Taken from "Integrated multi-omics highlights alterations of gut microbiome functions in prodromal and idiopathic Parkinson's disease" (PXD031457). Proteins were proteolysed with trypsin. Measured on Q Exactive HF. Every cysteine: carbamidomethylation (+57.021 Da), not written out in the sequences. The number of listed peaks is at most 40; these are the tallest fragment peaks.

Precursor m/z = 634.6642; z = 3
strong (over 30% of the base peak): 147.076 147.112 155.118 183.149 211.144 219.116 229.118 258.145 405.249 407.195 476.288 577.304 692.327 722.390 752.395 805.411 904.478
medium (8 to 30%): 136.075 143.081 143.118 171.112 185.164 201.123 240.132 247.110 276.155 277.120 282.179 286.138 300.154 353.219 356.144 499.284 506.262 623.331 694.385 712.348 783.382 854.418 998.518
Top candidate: M[Oxidation]VPPPLAFEVLDAVMEK, 0.99
Modified residues: oxidation on M1 | Elemental formula: C87H140N18O25S2 | Monoisotopic mass: 1900.9678 Da | Precursor error: +1.5 ppm | Explained intensity: 69% | Cleavages seen: 10 of 16 | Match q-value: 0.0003
Assigned peaks: int AV-CO (143.118), y1+ (147.112), int AV (171.112), int PL-CO (183.149), int EV-CO (201.123), int PL (211.144), a2+ (219.116), int EV (229.118), b2+ (247.110), y2-H2O+ (258.145), y2+ (276.155), int FE (277.120), int PLA (282.179), int DAV (286.138), int LDA (300.154), int PPPL (405.249), y3+ (407.195), int PPPLA (476.288), y4+ (506.262), y5+ (577.304), y6+ (692.327), b7+ (722.390), y7+ (805.411), y8+ (904.478)